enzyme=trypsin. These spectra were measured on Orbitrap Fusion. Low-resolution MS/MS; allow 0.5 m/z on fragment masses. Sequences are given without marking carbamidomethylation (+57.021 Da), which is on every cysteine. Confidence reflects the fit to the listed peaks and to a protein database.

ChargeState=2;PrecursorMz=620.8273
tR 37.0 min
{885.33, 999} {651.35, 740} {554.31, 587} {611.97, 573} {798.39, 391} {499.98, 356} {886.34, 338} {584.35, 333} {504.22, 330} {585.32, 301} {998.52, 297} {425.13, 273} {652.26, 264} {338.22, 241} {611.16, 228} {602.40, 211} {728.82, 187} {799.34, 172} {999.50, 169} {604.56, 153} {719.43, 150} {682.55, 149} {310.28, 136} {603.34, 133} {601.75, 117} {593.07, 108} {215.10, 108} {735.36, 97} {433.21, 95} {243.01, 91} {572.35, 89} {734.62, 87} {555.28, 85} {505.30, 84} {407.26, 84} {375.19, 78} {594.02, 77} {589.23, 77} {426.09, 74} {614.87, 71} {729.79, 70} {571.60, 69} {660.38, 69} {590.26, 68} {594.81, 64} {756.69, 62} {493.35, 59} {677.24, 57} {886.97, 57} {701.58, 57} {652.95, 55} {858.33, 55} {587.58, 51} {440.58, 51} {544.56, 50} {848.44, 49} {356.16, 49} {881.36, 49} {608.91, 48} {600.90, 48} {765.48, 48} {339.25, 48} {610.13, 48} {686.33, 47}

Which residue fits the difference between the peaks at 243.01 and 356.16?
Spacing 113.15 -> leucine or isoleucine (L/I), residue mass 113.08.

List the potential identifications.
EIISFFEDLK
Confidence in the match: secure, 99%

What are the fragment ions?
a2+ (215.10) | b2+ (243.01) | b3-H2O+ (338.22) | b3+ (356.16) | y3+ (375.19) | y8++ (499.98) | y4+ (504.22) | y4+ isotope (505.30) | b5-H2O+ (572.35) | b5+ (590.26) | prec-H2O++ (611.97) | y5+ (651.35) | y5+ isotope (652.26) | b6-H2O+ (719.43) | y6+ (798.39) | y6+ isotope (799.34) | b7-H2O+ (848.44) | y7+ (885.33) | y7+ isotope (886.34) | y8+ (998.52) | y8+ isotope (999.50)

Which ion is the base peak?
What appears at m/z 885.33 is y7+, namely the last 7 residues (SFFEDLK), charge 1+.

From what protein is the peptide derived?
Transcription-repair-coupling factor (mfd, A0ABT5UUY4), residues 1131 to 1140.

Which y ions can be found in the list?
y3, y4, y5, y6, y7 and y8.

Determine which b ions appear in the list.
b2, b3 and b5.